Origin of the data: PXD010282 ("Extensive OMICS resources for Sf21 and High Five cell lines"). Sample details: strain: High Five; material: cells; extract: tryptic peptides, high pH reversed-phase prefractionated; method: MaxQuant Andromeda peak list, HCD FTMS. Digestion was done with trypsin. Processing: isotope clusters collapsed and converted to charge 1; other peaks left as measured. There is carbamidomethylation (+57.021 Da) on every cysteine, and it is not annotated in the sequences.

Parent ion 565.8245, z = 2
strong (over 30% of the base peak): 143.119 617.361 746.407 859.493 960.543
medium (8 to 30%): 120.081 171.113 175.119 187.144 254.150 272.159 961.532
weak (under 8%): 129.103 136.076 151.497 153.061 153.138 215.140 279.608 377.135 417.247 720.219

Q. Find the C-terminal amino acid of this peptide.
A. Arginine (R)

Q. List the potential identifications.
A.
1) AVTLESLIER (prob. 99%)

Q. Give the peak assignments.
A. 143.119 (a2), 171.113 (b2), 175.119 (y1), 187.144 (int TL-CO), 215.140 (int TL), 254.150 (b3-H2O), 272.159 (b3), 417.247 (y3), 617.361 (y5), 746.407 (y6), 859.493 (y7), 960.543 (y8)

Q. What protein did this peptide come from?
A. Protein CLEC16A homolog isoform X1 (LOC113494775, A0A7E5VL28, Trichoplusia ni), residues 553 to 562.

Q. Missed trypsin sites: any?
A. Missed sites: 0.